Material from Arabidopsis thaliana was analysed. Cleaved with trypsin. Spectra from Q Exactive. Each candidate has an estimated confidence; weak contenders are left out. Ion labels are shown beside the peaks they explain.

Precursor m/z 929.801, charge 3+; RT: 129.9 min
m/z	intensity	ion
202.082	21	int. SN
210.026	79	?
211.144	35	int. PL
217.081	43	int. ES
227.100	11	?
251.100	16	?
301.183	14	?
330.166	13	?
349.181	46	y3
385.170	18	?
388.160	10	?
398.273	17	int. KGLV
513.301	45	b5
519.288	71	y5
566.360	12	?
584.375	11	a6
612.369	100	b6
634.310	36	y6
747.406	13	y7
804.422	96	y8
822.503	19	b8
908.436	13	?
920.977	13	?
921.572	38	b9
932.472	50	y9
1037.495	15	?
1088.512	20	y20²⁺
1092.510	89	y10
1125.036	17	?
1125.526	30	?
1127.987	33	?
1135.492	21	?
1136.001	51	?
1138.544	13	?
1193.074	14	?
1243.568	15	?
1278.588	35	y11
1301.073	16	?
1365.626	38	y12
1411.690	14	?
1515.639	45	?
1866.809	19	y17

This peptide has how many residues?
Its length is 26 residues.

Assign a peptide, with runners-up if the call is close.
VDKGLVPLVGSNNESWC[Carbamidomethyl]QGLDGLSSR
P(correct): 0.90

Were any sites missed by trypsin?
After K3; 1 in total.

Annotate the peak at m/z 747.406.
The peak at m/z 747.406 belongs to y7, i.e. the last 7 residues (LDGLSSR), charge 1+.

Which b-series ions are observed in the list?
b5, b6, b8 and b9.